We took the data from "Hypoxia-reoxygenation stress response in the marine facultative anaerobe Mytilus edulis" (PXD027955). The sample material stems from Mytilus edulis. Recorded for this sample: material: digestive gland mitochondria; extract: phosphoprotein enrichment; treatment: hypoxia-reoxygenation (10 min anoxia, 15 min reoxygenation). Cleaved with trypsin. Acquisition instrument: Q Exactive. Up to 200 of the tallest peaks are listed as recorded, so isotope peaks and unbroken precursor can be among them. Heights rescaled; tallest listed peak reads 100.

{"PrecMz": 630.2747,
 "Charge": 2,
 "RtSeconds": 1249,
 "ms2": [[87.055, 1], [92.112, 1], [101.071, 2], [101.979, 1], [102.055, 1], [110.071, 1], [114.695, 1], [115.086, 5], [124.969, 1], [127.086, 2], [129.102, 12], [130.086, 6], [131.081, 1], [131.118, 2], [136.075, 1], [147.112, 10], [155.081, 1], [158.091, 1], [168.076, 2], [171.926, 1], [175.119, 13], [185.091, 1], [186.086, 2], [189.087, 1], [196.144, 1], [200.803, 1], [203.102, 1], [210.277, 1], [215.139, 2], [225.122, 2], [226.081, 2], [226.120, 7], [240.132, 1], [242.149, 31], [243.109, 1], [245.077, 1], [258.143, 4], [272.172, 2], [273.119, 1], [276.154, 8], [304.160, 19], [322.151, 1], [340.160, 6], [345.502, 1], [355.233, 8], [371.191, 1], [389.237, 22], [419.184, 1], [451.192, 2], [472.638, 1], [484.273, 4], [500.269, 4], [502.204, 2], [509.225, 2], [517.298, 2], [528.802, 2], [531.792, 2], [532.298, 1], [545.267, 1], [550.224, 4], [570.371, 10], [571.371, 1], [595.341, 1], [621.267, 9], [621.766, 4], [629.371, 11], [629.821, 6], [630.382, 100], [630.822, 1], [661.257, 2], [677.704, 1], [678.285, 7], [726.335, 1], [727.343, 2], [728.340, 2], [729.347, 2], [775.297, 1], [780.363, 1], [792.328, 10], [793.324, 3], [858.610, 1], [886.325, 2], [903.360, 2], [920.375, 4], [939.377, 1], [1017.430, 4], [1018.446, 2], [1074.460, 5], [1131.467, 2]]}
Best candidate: QGGPQNQMDER
Chance of being right: 99%
Modified residues: none
Formula: C48H78N18O20S
Mass error: -1.0 ppm
Explained intensity: 27%
Organism: Mytilus edulis
Precursor neutral mass: 1258.535 Da
Stretches of unproven order: none
Peaks accounted for: {"87.055": "imm. N", "101.071": "a1", "102.055": "imm. E", "158.091": "a2", "168.076": "b2-H2O", "175.119": "y1", "186.086": "b2", "226.081": "b3-NH3", "243.109": "b3", "304.160": "y2", "322.151": "b4-H2O", "340.160": "b4", "419.184": "y3", "451.192": "b5-NH3", "502.204": "QNQM internal", "509.225": "y8 2+", "550.224": "y4", "621.267": "p-H2O 2+", "621.766": "p-H2O 2+ M+1", "661.257": "y5-NH3", "678.285": "y5", "775.297": "y6-NH3", "792.328": "y6", "903.360": "y7-NH3", "920.375": "y7", "939.377": "b9-NH3", "1017.430": "y8", "1074.460": "y9", "1131.467": "y10"}